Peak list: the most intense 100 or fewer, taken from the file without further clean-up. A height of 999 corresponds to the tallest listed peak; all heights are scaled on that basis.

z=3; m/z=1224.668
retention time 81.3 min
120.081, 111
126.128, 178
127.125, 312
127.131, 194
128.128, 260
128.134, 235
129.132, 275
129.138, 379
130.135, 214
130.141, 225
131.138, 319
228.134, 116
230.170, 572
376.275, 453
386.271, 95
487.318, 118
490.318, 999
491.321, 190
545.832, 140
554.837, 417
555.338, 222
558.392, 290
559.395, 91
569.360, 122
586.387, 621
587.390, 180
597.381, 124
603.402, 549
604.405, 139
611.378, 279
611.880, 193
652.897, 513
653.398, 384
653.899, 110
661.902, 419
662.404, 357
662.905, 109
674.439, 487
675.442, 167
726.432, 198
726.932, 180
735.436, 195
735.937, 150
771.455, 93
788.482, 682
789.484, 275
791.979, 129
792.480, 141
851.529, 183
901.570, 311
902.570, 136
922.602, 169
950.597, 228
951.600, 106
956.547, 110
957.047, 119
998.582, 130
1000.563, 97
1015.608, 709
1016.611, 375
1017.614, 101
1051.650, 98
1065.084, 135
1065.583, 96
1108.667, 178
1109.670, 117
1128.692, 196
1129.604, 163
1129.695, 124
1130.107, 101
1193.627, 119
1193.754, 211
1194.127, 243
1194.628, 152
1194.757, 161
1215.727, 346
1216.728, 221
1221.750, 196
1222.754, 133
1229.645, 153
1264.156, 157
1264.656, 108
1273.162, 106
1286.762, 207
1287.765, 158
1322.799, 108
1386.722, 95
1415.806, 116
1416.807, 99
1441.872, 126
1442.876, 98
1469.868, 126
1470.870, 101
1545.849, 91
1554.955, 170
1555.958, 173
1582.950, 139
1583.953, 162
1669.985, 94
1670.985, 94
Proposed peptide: [+229.1629]-RTVPPAVTGITFLSGGQSEEEASINLNAINK[+229.1629], secure
Elemental formula: C155[13C]8H269N41[15N]2O52
Share of listed intensity explained: 95%
From protein: Fructose-bisphosphate aldolase (ALDOA, A0A3Q2L254)
Position in protein: 303-333
Labelled peaks:
mz,ion
376.275,y1 +K[+229.1629]
490.318,y2 +N
603.402,y3 +I
674.439,y4 +A
788.482,y5 +N
901.570,y6 +L
1015.608,y7 +N
1128.692,y8 +I
1215.727,y9 +S
1286.762,y10 +A
1415.806,y11 +E
386.271,b1 +[+229.1629]-R
487.318,b2 +T
586.387,b3 +V
851.529,b6 +PPA
950.597,b7 +V
1051.650,b8 +T
1108.667,b9 +G
554.837,b9++
1221.750,b10 +I
611.378,b10++
1322.799,b11 +T
661.902,b11++
1469.868,b12 +F
735.436,b12++
1582.950,b13 +L
791.979,b13++
1669.985,b14 +S
956.547,b17++ +GGQ
1193.627,b21++
771.455,y5-NH3
998.582,y7-NH3
569.360,b3-NH3
545.832,b9-H2O++
652.897,b11-H2O++
726.432,b12-H2O++
1264.156,b23-NH3++
558.392,a3
922.602,a7
1193.754,a10
1441.872,a12
1554.955,a13
228.134,int IN
120.081,F immonium
230.170,intact tag
126.128,reporter ion
127.125,reporter ion
127.131,reporter ion
128.128,reporter ion
128.134,reporter ion
129.132,reporter ion
129.138,reporter ion
130.135,reporter ion
130.141,reporter ion
131.138,reporter ion
491.321,y2 isotope
555.338,b9++ isotope
559.395,a3 isotope
587.390,b3 isotope
604.405,y3 isotope
611.880,b10++ isotope
653.398,b11-H2O++ isotope
653.899,b11-H2O++ 2nd isotope
662.404,b11++ isotope
662.905,b11++ 2nd isotope
675.442,y4 isotope
726.932,b12-H2O++ isotope
735.937,b12++ isotope
789.484,y5 isotope
792.480,b13++ isotope
902.570,y6 isotope
951.600,b7 isotope
957.047,b17++ isotope
1016.611,y7 isotope
1017.614,y7 2nd isotope
1109.670,b9 isotope
1129.695,y8 isotope
1194.127,b21++ isotope
1194.628,b21++ 2nd isotope
1194.757,a10 isotope
1216.728,y9 isotope
1222.754,b10 isotope
1264.656,b23-NH3++ isotope
1287.765,y10 isotope
1416.807,y11 isotope
1442.876,a12 isotope
1470.870,b12 isotope
1555.958,a13 isotope
1583.953,b13 isotope
1670.985,b14 isotope

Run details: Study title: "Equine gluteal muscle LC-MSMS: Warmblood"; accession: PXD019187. Sample from Equus caballus. Recorded for this sample: strain: Warmblood; material: gluteus medius muscle; mixed groups: myofibrillar myopathy and control horses in one TMT10 set; extract: RIPA buffer protein extract, tryptic peptides. The peptides result from digestion with trypsin. Instrument = Q Exactive HF.